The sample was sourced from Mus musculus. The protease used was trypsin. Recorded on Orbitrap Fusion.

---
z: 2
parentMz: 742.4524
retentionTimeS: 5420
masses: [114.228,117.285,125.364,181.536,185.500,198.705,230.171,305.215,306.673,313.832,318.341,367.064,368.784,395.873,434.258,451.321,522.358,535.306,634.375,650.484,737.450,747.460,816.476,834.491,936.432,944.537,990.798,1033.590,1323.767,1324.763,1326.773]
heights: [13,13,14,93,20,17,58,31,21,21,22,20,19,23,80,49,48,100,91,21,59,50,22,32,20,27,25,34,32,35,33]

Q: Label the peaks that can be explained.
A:
* 305.215 = whole tag
* 434.258 = b1
* 451.321 = y1
* 522.358 = y2
* 535.306 = b2
* 634.375 = b3
* 737.450 = y4
* 747.460 = b4
* 816.476 = b5-H2O
* 834.491 = b5
* 944.537 = b6-H2O
* 1033.590 = b7

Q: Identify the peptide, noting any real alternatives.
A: [TMTpro]-ETVLSQAK[TMTpro] [99%]